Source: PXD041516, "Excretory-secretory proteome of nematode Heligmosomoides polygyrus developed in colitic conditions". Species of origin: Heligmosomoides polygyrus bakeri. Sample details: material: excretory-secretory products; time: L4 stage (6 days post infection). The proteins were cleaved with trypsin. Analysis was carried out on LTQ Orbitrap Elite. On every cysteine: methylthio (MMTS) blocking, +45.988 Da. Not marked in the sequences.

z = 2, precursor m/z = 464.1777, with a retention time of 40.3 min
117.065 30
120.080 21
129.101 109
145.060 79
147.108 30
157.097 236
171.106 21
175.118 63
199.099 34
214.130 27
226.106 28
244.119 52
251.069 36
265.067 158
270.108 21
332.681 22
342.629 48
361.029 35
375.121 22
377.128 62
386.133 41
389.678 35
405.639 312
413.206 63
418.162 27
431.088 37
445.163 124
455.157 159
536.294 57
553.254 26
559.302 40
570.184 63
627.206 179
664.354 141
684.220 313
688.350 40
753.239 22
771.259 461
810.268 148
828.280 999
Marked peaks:
* 117.065 = GS-CO internal
* 129.101 = a2
* 145.060 = GS internal
* 157.097 = b2
* 175.118 = y1
* 377.128 = y7-H2O^2+
* 386.133 = y7^2+
* 405.639 = y8-H2O^2+
* 455.157 = y3
* 570.184 = y4
* 627.206 = y5
* 684.220 = y6
* 753.239 = b8
* 771.259 = y7
* 810.268 = y8-H2O
* 828.280 = y8
Putative IDs:
1) VGSGGDCMR (99%)
Elemental formula: C33H58N12O13S3
Calculated mass: 926.3408 Da
Precursor mass error: +0.0 ppm
Cleavages seen: 7 of 8
Observed mass: 926.341 Da